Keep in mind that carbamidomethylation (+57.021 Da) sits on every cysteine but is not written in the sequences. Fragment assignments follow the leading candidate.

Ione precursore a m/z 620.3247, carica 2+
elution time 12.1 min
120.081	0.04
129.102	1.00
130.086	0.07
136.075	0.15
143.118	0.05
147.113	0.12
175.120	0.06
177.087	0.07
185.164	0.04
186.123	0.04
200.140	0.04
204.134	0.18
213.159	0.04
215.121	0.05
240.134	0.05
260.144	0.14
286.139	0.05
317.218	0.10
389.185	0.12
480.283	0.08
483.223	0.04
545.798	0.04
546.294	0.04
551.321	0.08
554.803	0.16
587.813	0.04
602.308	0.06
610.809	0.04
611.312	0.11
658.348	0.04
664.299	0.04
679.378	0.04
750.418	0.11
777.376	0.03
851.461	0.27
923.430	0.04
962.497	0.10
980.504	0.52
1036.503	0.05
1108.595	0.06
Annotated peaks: y1-H2O+ (129.102) | y9+ (980.504) | y8+ (851.461) | y2+ (204.134) | y10++ (554.803) | immonium Y (136.075) | b2+ (260.144) | b3+ (389.185) | y1+ (147.113) | y7+ (750.418) | y3+ (317.218) | y9-H2O+ (962.497) | y5+ (551.321) | y4+ (480.283) | y1-NH3+ (130.086) | y10+ (1108.595) | y2-H2O+ (186.123) | y6+ (679.378) | y10-NH3++ (546.294) | y10-H2O++ (545.798) | b8+ (923.430)
Plausible peptides:
1. MKETAQAYLGK | 0.99
Mods: none
Mass error: +1.6 ppm
Explained intensity: 79%
Bond coverage: 10 of 10
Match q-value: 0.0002
Measured neutral mass: 1238.635 Da
Order not fixed by the main ion series: none

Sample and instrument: organism=Stylophora pistillata. The study asks how two pocilloporid corals, Stylophora pistillata and Pocillopora damicornis, adjust their proteomes to ocean acidification. Colonies were kept for about two months in seawater at control (~480 ppm), moderate (~940 ppm) or high (~2800 ppm) pCO2, and whole-body tissue was analysed by label-free quantitative proteomics with three or more replicates per species and treatment. The proteins had been digested by trypsin. Fragmentation = HCD.